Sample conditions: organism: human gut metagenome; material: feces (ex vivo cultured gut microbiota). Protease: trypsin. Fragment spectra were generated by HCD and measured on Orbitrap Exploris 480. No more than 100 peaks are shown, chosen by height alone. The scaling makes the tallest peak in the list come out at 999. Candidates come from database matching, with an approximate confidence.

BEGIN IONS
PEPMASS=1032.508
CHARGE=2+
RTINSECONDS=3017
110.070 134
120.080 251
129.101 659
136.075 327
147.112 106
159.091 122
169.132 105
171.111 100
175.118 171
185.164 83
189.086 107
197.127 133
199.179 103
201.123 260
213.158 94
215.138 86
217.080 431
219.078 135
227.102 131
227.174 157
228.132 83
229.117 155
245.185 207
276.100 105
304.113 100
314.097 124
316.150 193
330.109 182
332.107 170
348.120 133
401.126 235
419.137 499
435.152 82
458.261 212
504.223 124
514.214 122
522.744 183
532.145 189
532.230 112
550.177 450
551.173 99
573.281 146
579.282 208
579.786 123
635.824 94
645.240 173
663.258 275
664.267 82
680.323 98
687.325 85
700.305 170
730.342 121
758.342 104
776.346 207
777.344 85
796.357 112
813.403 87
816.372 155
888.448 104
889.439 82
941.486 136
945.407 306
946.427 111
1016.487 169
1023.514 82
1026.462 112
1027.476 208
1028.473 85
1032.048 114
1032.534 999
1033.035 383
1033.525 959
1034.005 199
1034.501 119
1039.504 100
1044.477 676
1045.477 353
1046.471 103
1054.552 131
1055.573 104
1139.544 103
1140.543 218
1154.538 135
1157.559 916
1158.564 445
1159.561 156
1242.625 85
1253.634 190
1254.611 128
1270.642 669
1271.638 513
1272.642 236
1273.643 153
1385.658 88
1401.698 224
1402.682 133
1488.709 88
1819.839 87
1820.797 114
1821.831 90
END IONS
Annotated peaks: 245.19 is y2; 217.08 is b2; 458.26 is b4; 573.28 is b5; 687.33 is b6; 816.37 is b7; 945.41 is b8; 1044.48 is b9; 522.74 is b9^2; 1157.56 is b10; 579.28 is b10^2; 1270.64 is b11; 635.82 is b11^2; 1401.70 is b12; 1488.71 is b13; 1819.84 is b16; 227.17 is y2-18; 776.35 is y7-18; 889.44 is y8-18; 1026.46 is b9-18; 1139.54 is b10-18; 1140.54 is b10-17; 1253.63 is b11-17; 189.09 is a2; 1016.49 is a9; 304.11 is internal-SES; 314.10 is internal-ESD-18; 316.15 is internal-SDI; 330.11 is internal-MSE-18; 332.11 is internal-ESD; 348.12 is internal-MSE; 419.14 is internal-SESD; 435.15 is internal-MSES; 579.79 is b10^2 13C; 777.34 is y7-18 13C; 1045.48 is b9 13C; 1046.47 is b9 13C2; 1158.56 is b10 13C; 1159.56 is b10 13C2; 1271.64 is b11 13C; 1272.64 is b11 13C2; 1273.64 is b11 13C3
Top hit: SEKIDNEEVLIMSESDIL
Reliability: 0.99
Modifications: none
Bond coverage: 12 of 17
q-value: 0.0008
Measured neutral mass: 2063.001 Da
Order not fixed by the main ion series: S1-E2, K3-I4, E14-D16